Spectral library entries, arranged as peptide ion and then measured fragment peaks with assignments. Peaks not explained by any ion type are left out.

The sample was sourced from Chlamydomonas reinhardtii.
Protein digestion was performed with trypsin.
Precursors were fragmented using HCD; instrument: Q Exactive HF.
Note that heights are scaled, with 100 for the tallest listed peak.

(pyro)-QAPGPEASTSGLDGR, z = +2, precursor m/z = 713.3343
mz 622.300 intens 100 <y13 2+>
mz 792.387 intens 77 <y8>
mz 863.423 intens 70 <y9>
mz 232.141 intens 48 <y2>
mz 545.264 intens 45 <y11 2+>
mz 381.178 intens 44 <int. PGPE>
mz 1146.543 intens 32 <y12>
mz 705.355 intens 31 <y7>
mz 604.304 intens 26 <y6>
mz 227.103 intens 22 <int. PE>
mz 452.215 intens 20 <int. PGPEA>
mz 992.467 intens 19 <y10>
mz 1089.519 intens 18 <y11>
mz 517.273 intens 17 <y5>
mz 298.140 intens 16 <int. PEA>
mz 155.082 intens 15 <a2>
mz 613.295 intens 13 <y13-H2O 2+>
mz 353.183 intens 13 <y7 2+>
mz 536.258 intens 12 <y11-H2O 2+>
mz 347.167 intens 9 <y3>
mz 175.119 intens 9 <y1>
mz 284.126 intens 9 <int. GPE>
mz 199.108 intens 8 <int. PE-CO>
mz 355.161 intens 6 <int. GPEA>
mz 573.771 intens 6 <y12 2+>
mz 974.449 intens 5 <y10-H2O>
mz 539.244 intens 5 <int. PGPEAS>
mz 774.371 intens 5 <y8-H2O>
mz 845.406 intens 5 <y9-H2O>
mz 337.151 intens 4 <b4>
Assignment confidence: 0.99

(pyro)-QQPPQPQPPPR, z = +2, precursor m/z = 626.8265
mz 691.388 intens 100 <y6>
mz 507.280 intens 87 <y9 2+>
mz 466.277 intens 54 <y4>
mz 323.171 intens 50 <int. QPP>
mz 916.501 intens 37 <y8>
mz 175.118 intens 31 <y1>
mz 226.118 intens 21 <int. QP>
mz 548.283 intens 12 <int. PPQPQ>
mz 240.097 intens 12 <b2>
mz 337.150 intens 10 <b3>
mz 369.223 intens 8 <y3>
mz 1013.545 intens 8 <y9>
mz 346.198 intens 8 <y6 2+>
mz 458.751 intens 7 <y8 2+>
mz 819.446 intens 7 <y7>
mz 449.252 intens 7 <y4-NH3>
mz 195.113 intens 5 <int. PP>
mz 272.169 intens 4 <y2>
mz 451.227 intens 4 <int. QPPQ>
mz 158.092 intens 3 <y1-NH3>
Assignment confidence: 0.99

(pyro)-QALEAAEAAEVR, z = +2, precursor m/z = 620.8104
mz 745.383 intens 100 <y7>
mz 816.419 intens 90 <y8>
mz 674.343 intens 65 <y6>
mz 545.302 intens 64 <y5>
mz 296.160 intens 51 <b3>
mz 243.134 intens 46 <int. LE>
mz 274.187 intens 41 <y2>
mz 425.202 intens 40 <b4>
mz 175.119 intens 32 <y1>
mz 314.170 intens 27 <int. ALE>
mz 496.242 intens 26 <b5>
mz 945.459 intens 20 <y9>
mz 268.165 intens 18 <a3>
mz 474.265 intens 18 <y4>
mz 397.207 intens 15 <a4>
mz 403.229 intens 14 <y3>
mz 201.087 intens 13 <int. EA>
mz 927.449 intens 10 <y9-H2O>
mz 272.124 intens 10 <int. EAA>
mz 567.278 intens 9 <b6>
Assignment confidence: 0.99

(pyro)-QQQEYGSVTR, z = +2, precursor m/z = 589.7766
mz 519.289 intens 100 <y5>
mz 175.119 intens 90 <y1>
mz 682.348 intens 84 <y6>
mz 240.098 intens 68 <b2>
mz 368.155 intens 48 <b3>
mz 212.103 intens 37 <a2>
mz 811.385 intens 35 <y7>
mz 497.194 intens 32 <b4>
mz 351.128 intens 22 <b3-NH3>
Assignment confidence: 0.99

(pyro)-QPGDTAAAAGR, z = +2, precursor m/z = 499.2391
mz 445.251 intens 100 <y5>
mz 516.288 intens 65 <y6>
mz 209.092 intens 55 <b2>
mz 374.214 intens 52 <y4>
mz 617.336 intens 41 <y7>
mz 464.176 intens 37 <b5-H2O>
mz 303.177 intens 28 <y3>
mz 256.092 intens 25 <int. GDT-H2O>
mz 181.097 intens 24 <a2>
mz 482.188 intens 21 <b5>
mz 175.118 intens 19 <y1>
mz 232.140 intens 19 <y2>
mz 274.103 intens 17 <int. GDT>
mz 535.214 intens 16 <b6-H2O>
mz 789.385 intens 15 <y9>
mz 381.140 intens 14 <b4>
mz 771.374 intens 13 <y9-H2O>
mz 286.151 intens 9 <y3-NH3>
mz 158.092 intens 8 <y1-NH3>
mz 215.115 intens 8 <y2-NH3>
mz 553.223 intens 7 <b6>
mz 173.055 intens 6 <int. GD>
mz 357.188 intens 5 <y4-NH3>
mz 353.143 intens 5 <a4>
mz 217.081 intens 5 <int. DT>
Assignment confidence: 0.99